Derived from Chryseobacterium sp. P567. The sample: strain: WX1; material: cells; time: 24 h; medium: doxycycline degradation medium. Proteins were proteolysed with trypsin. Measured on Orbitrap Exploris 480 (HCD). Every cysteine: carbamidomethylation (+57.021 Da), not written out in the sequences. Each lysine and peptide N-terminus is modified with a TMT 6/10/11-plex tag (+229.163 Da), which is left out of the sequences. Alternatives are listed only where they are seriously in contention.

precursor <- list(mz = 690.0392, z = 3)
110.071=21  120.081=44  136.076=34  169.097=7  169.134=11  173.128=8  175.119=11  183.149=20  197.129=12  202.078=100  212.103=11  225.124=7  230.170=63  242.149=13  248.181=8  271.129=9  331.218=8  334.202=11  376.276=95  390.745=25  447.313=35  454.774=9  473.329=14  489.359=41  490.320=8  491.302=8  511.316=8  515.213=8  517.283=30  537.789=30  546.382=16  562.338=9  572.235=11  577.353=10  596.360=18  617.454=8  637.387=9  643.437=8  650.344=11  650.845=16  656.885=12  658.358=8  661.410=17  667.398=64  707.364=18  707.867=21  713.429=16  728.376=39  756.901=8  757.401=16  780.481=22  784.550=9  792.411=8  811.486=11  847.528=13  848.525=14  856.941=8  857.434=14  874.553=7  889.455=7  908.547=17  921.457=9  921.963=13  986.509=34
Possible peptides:
1. ATDPNIQLPAYVFAYR: 0.40
Peak assignments:
intact tag 230.170
imm F 120.081
b5 728.376
y8 986.509
imm Y 136.076
b3 517.283
y1 175.119
y7 889.455